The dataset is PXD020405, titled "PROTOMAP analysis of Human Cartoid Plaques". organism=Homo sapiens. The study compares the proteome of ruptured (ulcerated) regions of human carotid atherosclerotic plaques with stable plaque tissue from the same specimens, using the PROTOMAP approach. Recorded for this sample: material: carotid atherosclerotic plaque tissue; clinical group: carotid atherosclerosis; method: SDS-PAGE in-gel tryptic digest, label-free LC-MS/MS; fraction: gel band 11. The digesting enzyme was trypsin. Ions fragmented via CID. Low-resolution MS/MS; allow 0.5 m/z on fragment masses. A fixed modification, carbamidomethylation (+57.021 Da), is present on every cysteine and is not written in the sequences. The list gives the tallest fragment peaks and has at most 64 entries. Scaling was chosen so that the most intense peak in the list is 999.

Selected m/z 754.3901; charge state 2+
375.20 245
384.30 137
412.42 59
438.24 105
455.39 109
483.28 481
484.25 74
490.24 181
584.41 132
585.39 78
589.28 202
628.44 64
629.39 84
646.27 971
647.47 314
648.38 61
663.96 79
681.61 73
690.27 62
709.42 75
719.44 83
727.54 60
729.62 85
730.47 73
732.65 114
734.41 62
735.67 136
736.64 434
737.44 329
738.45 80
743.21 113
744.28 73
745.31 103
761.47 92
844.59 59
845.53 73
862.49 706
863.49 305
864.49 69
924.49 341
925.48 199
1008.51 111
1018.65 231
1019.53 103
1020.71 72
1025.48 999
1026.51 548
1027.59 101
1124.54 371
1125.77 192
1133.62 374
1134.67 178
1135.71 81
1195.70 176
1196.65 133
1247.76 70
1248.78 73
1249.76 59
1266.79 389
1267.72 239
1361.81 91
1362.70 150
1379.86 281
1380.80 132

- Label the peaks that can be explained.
  375.20 → y3
490.24 → y4
584.41 → y9-18^2
589.28 → y5
628.44 → b5-18
629.39 → b5-17
646.27 → b5
647.47 → b5 M+1
690.27 → y11^2
745.31 → parent-18^2
844.59 → y7-18
845.53 → y7-17
862.49 → y7
863.49 → y7 M+1
1018.65 → b8
1019.53 → b8 M+1
1133.62 → b9
1134.67 → b9 M+1
1361.81 → b11
1362.70 → y11-17
1379.86 → y11
1380.80 → y11 M+1

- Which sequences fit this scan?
  KPPWHLCVDVEK
Assignment confidence: high
Not ruled out: n/a

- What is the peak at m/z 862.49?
  The peak at m/z 862.49 is the ion y7, which here means the last 7 residues (LCVDVEK), charge 1+.